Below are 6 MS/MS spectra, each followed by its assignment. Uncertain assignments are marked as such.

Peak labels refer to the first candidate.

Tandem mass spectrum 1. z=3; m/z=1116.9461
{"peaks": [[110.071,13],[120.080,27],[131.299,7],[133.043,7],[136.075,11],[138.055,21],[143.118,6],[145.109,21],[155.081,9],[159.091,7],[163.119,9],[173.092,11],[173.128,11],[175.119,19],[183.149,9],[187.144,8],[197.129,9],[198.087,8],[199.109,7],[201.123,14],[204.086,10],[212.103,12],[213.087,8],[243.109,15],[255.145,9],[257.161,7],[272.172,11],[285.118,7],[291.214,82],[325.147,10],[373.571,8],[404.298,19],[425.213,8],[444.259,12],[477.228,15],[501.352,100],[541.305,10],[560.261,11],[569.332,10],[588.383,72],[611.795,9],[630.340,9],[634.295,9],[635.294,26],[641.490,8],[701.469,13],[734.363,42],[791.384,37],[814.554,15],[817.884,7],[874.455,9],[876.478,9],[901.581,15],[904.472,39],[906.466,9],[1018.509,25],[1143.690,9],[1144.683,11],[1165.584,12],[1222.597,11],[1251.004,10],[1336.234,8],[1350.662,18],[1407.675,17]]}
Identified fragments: {"y1": 291.214, "y2": 404.298, "y3": 501.352, "y4": 588.383, "y5": 701.469, "y6": 814.554, "y7": 901.581, "y9": 1143.690, "b4": 477.228, "b6": 635.294, "b7": 734.363, "b8": 791.384, "b9": 904.472, "b11": 1018.509, "b12": 1165.584, "b13": 1222.597, "b15": 1350.662, "b16": 1407.675, "b5-H2O": 560.261, "a9": 876.478, "int. TA-H2O": 155.081, "int. TA": 173.092, "int. VT-CO": 173.128, "int. VT": 201.123, "int. NQ": 243.109, "imm(F)": 120.080, "intact tag": 145.109}
Likeliest peptide: (itraq4)-GSMGTGVGLGGFGGAGVGGITAVTVNQSLLSPLK(itraq4) picked at isotope +1 [98%]
Mods: an iTRAQ 4-plex tag on the N-terminus and an iTRAQ 4-plex tag on K34; Matched intensity: 66%; Measured neutral mass: 3347.816 Da (M+1 peak)

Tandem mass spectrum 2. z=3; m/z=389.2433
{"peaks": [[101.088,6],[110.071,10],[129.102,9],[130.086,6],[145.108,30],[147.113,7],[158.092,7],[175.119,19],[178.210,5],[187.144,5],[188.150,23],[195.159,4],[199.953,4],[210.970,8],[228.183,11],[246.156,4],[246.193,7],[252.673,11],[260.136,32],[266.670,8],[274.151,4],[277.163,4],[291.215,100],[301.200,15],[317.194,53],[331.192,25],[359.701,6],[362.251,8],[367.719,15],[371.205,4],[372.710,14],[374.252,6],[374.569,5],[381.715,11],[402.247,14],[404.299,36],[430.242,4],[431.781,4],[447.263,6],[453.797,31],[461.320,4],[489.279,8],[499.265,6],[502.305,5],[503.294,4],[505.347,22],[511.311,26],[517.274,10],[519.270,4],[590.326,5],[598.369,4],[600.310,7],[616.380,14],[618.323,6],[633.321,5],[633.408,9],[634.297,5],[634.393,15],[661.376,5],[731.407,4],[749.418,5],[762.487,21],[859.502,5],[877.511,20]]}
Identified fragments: {"y1": 175.119, "y4^2": 266.670, "y5": 661.376, "y5^2": 331.192, "b2^2": 252.673, "b3^2": 317.194, "b5": 877.511, "y1-NH3": 158.092, "b5-H2O": 859.502}
Likeliest peptide: (itraq4)-SK(itraq4)EMILR picked at isotope +1 [30%]
Measured neutral mass: 1164.708 Da (M+1 peak)

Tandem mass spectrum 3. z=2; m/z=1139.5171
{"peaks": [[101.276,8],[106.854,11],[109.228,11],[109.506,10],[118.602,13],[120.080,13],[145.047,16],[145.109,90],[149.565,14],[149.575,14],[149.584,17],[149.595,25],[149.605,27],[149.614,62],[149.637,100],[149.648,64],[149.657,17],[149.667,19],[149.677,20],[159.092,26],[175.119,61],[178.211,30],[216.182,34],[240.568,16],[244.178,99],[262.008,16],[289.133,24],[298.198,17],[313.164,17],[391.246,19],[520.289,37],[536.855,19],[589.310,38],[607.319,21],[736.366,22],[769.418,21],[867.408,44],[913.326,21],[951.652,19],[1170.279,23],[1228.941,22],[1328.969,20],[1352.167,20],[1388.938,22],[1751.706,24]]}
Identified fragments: {"y1": 175.119, "y5": 736.366, "y6": 867.408, "b1": 244.178, "b2": 391.246, "b3": 520.289, "b4": 607.319, "y2-NH3": 289.133, "b4-H2O": 589.310, "a1": 216.182, "imm(F)": 120.080, "imm(W)": 159.092, "intact tag": 145.109}
Likeliest peptide: (itraq4)-VFESINMDTNDMWLMMR picked at isotope +1 [85%]
Mods: an iTRAQ 4-plex tag on the N-terminus; Matched intensity: 41%; Measured neutral mass: 2277.020 Da (M+1 peak)

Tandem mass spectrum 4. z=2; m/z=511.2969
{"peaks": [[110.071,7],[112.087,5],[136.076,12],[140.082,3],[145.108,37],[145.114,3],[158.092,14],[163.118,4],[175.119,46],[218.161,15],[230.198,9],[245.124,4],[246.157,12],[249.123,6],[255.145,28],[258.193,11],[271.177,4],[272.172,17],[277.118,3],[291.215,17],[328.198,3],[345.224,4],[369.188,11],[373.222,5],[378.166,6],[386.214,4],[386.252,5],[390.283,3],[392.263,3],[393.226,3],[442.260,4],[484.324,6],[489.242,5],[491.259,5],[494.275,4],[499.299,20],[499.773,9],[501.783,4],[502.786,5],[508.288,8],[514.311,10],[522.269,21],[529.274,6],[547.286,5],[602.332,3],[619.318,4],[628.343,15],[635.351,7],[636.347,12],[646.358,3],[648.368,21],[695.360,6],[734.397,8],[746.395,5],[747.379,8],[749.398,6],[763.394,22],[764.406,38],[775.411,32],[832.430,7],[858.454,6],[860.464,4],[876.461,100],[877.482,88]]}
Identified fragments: {"y1": 175.119, "y6": 648.368, "y7": 763.394, "b1": 258.193, "b2": 373.222, "b4": 547.286, "b5": 646.358, "y1-NH3": 158.092, "y2-NH3": 245.124, "b4-H2O": 529.274, "b5-H2O": 628.343, "a1": 230.198, "a2": 345.224, "prec-H2O^2": 501.783, "imm(R-NH3)": 112.087, "intact tag": 145.108}
Likeliest peptide: (itraq4)-IDSSVLSR picked at isotope +1 [99%]
Mods: an iTRAQ 4-plex tag on the N-terminus; Matched intensity: 26%; Measured neutral mass: 1020.579 Da (M+1 peak)

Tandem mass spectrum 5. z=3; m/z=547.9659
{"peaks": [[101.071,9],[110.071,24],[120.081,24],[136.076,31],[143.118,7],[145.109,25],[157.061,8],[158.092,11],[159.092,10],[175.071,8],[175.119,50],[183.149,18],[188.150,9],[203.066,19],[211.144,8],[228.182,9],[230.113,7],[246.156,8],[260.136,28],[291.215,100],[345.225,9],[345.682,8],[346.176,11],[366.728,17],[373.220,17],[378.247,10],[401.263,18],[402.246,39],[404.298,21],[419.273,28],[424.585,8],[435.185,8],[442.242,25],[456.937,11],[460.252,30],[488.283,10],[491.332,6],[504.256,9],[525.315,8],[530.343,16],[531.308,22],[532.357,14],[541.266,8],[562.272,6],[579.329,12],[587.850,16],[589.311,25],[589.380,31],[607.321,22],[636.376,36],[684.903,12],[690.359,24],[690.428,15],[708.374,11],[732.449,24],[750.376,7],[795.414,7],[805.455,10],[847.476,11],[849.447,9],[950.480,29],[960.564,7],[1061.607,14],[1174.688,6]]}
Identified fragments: {"y1": 291.215, "y2": 419.273, "y3": 532.357, "y4": 589.380, "y5": 690.428, "y6": 805.455, "b1": 260.136, "b2": 373.220, "b3": 460.252, "b4": 607.321, "b5": 708.374, "y2-H2O": 401.263, "y2-NH3": 402.246, "b3-H2O": 442.242, "b4-H2O": 589.311, "b5-H2O": 690.359, "a2": 345.225, "a4": 579.329, "int. TQ": 230.113, "imm(Q)": 101.071, "imm(F)": 120.081, "intact tag": 145.109}
Likeliest peptide: (itraq4)-DISFTQDTGLQK(itraq4) picked at isotope +1 [99%]
Mods: an iTRAQ 4-plex tag on the N-terminus and an iTRAQ 4-plex tag on K12; Matched intensity: 48%; Measured neutral mass: 1640.876 Da (M+1 peak)

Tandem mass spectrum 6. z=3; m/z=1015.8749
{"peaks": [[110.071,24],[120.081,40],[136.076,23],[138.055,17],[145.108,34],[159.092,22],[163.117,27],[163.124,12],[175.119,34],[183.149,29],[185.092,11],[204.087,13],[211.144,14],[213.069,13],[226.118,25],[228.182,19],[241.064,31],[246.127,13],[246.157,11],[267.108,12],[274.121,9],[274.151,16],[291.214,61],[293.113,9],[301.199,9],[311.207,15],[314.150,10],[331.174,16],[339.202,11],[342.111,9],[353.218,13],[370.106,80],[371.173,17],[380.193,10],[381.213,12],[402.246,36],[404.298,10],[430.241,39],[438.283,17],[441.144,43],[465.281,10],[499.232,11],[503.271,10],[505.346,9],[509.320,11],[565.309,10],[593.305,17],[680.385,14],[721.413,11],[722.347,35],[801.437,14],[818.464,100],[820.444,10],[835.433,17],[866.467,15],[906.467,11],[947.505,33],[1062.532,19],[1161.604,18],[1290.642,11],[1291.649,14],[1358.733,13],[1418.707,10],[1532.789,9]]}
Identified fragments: {"y1": 291.214, "y2": 438.283, "y3": 509.320, "y5": 680.385, "y6": 866.467, "y12": 1358.733, "b1": 274.151, "b2": 331.174, "b3": 430.241, "b4": 593.305, "b5": 722.347, "b6": 835.433, "b7": 906.467, "a1": 246.157, "a3": 402.246, "a4": 565.309, "int. GPA": 226.118, "int. GPAL": 339.202, "int. PGGPA": 380.193, "imm(F)": 120.081, "imm(Y)": 136.076, "imm(W)": 159.092, "intact tag": 145.108}
Likeliest peptide: (itraq4)-EGVYELATFQMK(itraq4)PGGPALWGNAFK(itraq4) picked at isotope +2 [98%]
Mods: an iTRAQ 4-plex tag on the N-terminus, an iTRAQ 4-plex tag on K12 and an iTRAQ 4-plex tag on K24; Matched intensity: 39%; Measured neutral mass: 3044.603 Da (M+2 peak)

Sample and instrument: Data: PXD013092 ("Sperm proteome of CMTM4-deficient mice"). Origin (species): Mus musculus. Recorded for this sample: material: sperm; itraq mix: Cmtm4 knockout and wild type. Protein cleavage by trypsin. Run on Q Exactive.